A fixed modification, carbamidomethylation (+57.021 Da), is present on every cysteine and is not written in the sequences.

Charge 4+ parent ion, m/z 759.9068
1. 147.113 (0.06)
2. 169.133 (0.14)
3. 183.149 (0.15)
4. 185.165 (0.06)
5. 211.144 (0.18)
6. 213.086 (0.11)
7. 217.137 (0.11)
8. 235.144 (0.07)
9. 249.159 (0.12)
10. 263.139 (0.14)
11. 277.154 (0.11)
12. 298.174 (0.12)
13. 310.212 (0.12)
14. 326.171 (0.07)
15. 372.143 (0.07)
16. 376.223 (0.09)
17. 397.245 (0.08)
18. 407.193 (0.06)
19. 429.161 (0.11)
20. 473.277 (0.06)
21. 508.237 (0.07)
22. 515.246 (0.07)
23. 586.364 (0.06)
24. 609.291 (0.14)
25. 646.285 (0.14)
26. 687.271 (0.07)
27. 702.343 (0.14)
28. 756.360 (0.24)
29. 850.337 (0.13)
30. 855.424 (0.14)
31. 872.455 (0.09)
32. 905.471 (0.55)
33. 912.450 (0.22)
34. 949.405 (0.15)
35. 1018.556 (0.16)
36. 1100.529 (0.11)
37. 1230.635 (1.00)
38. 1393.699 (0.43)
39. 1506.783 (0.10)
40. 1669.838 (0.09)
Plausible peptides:
  IMDATNILVSPLVYLYPDIPKEEAFGK: very likely
Mods: none; Elemental formula: C142H222N30O41S; Monoisotopic mass: 3035.5929 Da; Precursor error: +1.7 ppm; Matched intensity: 72%; Cleavages seen: 9 of 26; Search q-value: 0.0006; Observed mass: 3035.598 Da; Residues the ladder does not order: I1-N6, V9-V13, P17-D18, P20-G26
Fragment matches: y1 = 147.113; y8 = 905.471; y9 = 1018.556; y11 = 1230.635; y12 = 1393.699; y13 = 1506.783; y14 = 1669.838; b6 = 646.285; b8 = 872.455; b8-NH3 = 855.424; a2 = 217.137; int PL-CO = 183.149; int PL = 211.144; int PD = 213.086; int VY-CO = 235.144; int YL-CO = 249.159; int VY = 263.139; int YL = 277.154; int SPL = 298.174; int PLV = 310.212; int PDI = 326.171; int LVY = 376.223; int LVSP = 397.245; int PLVY = 473.277; int PKEEAF = 702.343

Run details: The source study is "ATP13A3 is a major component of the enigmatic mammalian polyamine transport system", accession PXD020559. Species sampled: Cricetulus griseus. Recorded for this sample: strain: CHO cells; material: cells; extract: membrane fraction. Proteolysis: trypsin. Instrument of acquisition: Q Exactive HF. Processing: isotope clusters collapsed and converted to charge 1; other peaks left as measured.